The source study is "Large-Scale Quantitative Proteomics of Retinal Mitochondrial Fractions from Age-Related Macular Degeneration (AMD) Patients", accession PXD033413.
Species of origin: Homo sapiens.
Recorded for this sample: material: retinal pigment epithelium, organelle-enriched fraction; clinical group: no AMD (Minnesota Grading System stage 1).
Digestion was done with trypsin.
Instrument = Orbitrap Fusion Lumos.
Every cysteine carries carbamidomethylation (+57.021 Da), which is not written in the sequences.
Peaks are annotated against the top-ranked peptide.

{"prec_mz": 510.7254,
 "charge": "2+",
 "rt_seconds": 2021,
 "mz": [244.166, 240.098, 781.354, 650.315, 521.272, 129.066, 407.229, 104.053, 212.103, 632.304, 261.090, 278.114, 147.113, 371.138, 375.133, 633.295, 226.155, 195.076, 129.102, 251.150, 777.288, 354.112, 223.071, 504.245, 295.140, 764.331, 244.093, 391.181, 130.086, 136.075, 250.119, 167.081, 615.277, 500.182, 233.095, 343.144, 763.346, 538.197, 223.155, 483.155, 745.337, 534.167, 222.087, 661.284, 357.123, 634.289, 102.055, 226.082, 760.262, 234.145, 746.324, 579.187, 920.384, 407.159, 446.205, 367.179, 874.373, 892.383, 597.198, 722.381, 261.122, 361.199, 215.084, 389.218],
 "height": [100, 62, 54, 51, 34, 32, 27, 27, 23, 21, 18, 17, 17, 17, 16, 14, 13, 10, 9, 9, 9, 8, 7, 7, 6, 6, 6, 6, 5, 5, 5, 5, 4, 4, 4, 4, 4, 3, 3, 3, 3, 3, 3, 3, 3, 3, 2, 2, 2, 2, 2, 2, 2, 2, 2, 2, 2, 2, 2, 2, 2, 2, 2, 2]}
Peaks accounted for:
| m/z | ion |
|---|---|
| 147.11 | y(1) +K |
| 244.17 | y(2) +P |
| 407.23 | y(3) +Y |
| 521.27 | y(4) +N |
| 650.32 | y(5) +E |
| 781.35 | y(6) +M |
| 391.18 | y(6)²⁺ |
| 240.10 | b(2) +[-17.0265]-QQ |
| 371.14 | b(3) +M |
| 500.18 | b(4) +E |
| 777.29 | b(6) +NY |
| 129.10 | y(1)-H2O |
| 130.09 | y(1)-NH3 |
| 226.16 | y(2)-H2O |
| 389.22 | y(3)-H2O |
| 504.25 | y(4)-NH3 |
| 632.30 | y(5)-H2O |
| 633.30 | y(5)-NH3 |
| 763.35 | y(6)-H2O |
| 764.33 | y(6)-NH3 |
| 892.38 | y(7)-NH3 |
| 446.21 | y(7)-H2O²⁺ |
| 222.09 | b(2)-H2O |
| 223.07 | b(2)-NH3 |
| 354.11 | b(3)-NH3 |
| 483.16 | b(4)-NH3 |
| 597.20 | b(5)-NH3 |
| 760.26 | b(6)-NH3 |
| 212.10 | a(2) |
| 343.14 | a(3) |
| 226.08 | EN-H2O internal |
| 233.10 | ME-CO internal |
| 244.09 | EN internal |
| 250.12 | NY-CO internal |
| 261.09 | ME internal |
| 261.12 | YP internal |
| 278.11 | NY internal |
| 357.12 | MEN-H2O internal |
| 375.13 | MEN internal |
| 407.16 | ENY internal |
| 538.20 | MENY internal |
| 102.06 | immonium E |
| 104.05 | immonium M |
| 136.08 | immonium Y |
Sequence: [-17.0265]-QQMENYPK
Confidence in the match: very strong, 99%
Lower-ranked matches: none
PTMs: cyclisation to pyroglutamate on the N-terminus
Chemical formula: C44H65N11O15S
Precursor error: -1.9 ppm
Share of listed intensity explained: 86%
Cleavages seen: 6 of 7
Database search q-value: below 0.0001
Protein: CD63 antigen (CD63, P08962)
Residues: 121-128
Taxon: Homo sapiens
Order not fixed by the main ion series: Q1-Q2